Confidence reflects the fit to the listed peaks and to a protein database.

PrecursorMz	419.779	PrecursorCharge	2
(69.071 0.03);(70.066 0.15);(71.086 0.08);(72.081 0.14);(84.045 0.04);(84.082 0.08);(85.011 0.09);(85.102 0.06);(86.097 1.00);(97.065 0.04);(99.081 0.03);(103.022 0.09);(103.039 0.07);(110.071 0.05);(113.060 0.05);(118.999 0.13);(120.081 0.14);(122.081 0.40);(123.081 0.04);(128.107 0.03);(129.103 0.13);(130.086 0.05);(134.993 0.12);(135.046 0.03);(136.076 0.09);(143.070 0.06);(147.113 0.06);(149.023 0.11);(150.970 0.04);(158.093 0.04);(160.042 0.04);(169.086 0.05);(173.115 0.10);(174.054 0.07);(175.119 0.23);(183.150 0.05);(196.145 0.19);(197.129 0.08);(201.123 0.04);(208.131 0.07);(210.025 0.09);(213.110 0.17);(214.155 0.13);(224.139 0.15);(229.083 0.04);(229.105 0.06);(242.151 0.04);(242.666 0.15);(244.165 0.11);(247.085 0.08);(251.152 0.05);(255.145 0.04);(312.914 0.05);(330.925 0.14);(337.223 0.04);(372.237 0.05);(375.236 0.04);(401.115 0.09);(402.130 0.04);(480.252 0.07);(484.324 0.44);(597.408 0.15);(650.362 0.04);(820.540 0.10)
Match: none found
Precursor neutral mass: 837.543 Da

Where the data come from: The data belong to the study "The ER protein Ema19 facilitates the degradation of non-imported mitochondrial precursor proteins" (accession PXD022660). Species in the dataset: Chlamydomonas reinhardtii and Saccharomyces cerevisiae. Experimental condition: material: cell lysate; medium: full medium with 2% glucose; extract: GFP-Trap co-immunoprecipitation, on-bead tryptic digest. Digestion of the proteins employed trypsin. Measured on Q Exactive HF. Note that fragments of known charge are reported as if singly charged.